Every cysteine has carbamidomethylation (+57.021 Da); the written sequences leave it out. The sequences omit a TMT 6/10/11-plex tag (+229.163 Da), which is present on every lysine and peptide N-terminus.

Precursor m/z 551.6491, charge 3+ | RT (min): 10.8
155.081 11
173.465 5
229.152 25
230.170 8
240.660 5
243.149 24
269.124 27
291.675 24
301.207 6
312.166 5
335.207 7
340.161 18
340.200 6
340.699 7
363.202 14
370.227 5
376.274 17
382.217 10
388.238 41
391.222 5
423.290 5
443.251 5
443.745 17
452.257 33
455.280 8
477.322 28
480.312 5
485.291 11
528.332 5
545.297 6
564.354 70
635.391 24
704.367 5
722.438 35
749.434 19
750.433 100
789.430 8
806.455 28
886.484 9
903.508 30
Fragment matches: 155.081 is internal PG; 230.170 is cleaved tag; 269.124 is internal PGN; 301.207 is b1; 340.161 is internal APGN; 363.202 is internal PPPA; 370.227 is b2-H2O; 376.274 is y1; 388.238 is b2; 443.251 is y7-H2O++; 443.745 is y7-NH3++; 452.257 is y7++; 477.322 is y2; 485.291 is b3; 564.354 is y3; 635.391 is y4; 722.438 is a6; 749.434 is y5; 750.433 is b6; 789.430 is y6-NH3; 806.455 is y6; 903.508 is y7
Hits:
* ASPPPAPGNASTK, high
Elemental formula: C67[13C]8H123N17[15N]2O22; Theoretical neutral mass: 1651.9299 Da; Explained intensity: 77%; Cleavages seen: 10 of 12; Protein match: Dolichyl-phosphate-mannose--protein mannosyltransferase (CTHT_0011540, G0S0X1); Location: 13-25; Species: Chaetomium thermophilum; Residues whose order the peaks leave open: P4-A6

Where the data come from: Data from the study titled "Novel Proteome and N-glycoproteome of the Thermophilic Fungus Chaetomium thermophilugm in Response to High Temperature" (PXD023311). Material from Thermochaetoides thermophila was analysed. Experimental condition: strain: CGMCC 3.17990; material: mycelium; medium: CCM medium; time: 3 days growth; temperature: 30, 50 and 55 °C mixed in one TMT set; fraction: 9. Cleaved with trypsin. For these measurements the instrument was Q Exactive Plus and fragmentation was done by HCD.